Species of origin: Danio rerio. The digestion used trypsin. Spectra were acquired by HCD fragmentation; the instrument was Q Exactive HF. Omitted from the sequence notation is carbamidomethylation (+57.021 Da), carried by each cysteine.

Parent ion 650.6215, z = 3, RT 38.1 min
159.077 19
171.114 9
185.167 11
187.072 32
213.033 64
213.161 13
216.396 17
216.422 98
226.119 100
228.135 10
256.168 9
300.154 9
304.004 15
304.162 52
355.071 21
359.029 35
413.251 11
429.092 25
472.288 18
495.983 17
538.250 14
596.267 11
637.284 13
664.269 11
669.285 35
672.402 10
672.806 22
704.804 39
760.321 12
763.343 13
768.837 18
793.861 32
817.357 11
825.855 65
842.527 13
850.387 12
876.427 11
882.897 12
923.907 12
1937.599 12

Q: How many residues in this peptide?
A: It contains 16 residues.

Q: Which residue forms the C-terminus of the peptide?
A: R = arginine.

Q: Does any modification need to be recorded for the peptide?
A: Yes, namely oxidation on M7.

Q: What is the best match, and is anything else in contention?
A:
1) DALNQAM[Oxidation]DEELERDER (99%)

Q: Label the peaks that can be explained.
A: [(825.855, "y13++"), (304.162, "y2"), (704.804, "y11++"), (669.285, "y10++"), (187.072, "b2"), (672.806, "y11-CH4SO++"), (159.077, "a2"), (768.837, "y12++"), (538.250, "y8++"), (637.284, "y10-CH4SO++"), (760.321, "b7"), (817.357, "y13-NH3++"), (596.267, "b6-NH3"), (300.154, "b3")]

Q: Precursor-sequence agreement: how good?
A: Taking 650.6217 as the calculated m/z, the error equals -0.3 ppm.

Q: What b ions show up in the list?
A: b2, b3 and b7.